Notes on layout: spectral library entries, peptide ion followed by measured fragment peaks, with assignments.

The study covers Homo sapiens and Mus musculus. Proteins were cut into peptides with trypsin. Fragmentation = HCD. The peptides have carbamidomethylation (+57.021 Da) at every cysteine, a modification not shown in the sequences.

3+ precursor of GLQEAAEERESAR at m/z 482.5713
(101.07 234) imm(Q)
(102.06 37) imm(E)
(104.05 16)
(110.07 32)
(112.09 50) imm(R-NH3)
(115.09 41) internal AA-CO
(127.09 82)
(129.10 75)
(130.09 28)
(131.07 28)
(136.08 98)
(143.08 32) internal AA
(143.12 999) a2
(143.13 17)
(147.11 36)
(155.08 63)
(158.09 49) y1-NH3
(171.11 200) b2
(173.09 58) internal EA-CO
(173.13 58)
(175.12 283) y1
(188.14 30)
(195.08 34)
(201.09 43) internal EA
(212.10 32)
(212.59 45)
(213.09 44)
(221.09 30)
(230.11 38) internal QE-CO
(240.10 44) internal QE-H2O
(241.08 68)
(246.16 18) y2
(258.11 67) internal QE
(272.12 17) internal EAA
(284.12 29)
(299.17 42) b3
(309.67 94) y5++
(312.12 87)
(333.19 84) y3
(374.19 292) y6++
(419.87 264)
(428.66 34)
(438.71 133) y7++
(462.23 48) y4
(474.23 239) y8++
(501.24 30) y9-NH3++
(509.75 532) y9++
(565.27 123) y10-H2O++
(574.27 640) y10++
(601.31 35) y5-NH3
(620.79 78)
(629.29 128) y11-H2O++
(629.79 491) y11-NH3++
(629.91 17)
(638.30 659) y11++
(730.35 53) y6-NH3
(761.42 46)
(809.42 60)
(816.38 16)
(841.37 16)
(859.39 62) y7-NH3
(930.43 43) y8-NH3
(1001.47 18) y9-NH3
(1101.48 28)
Confidence: very high, 99%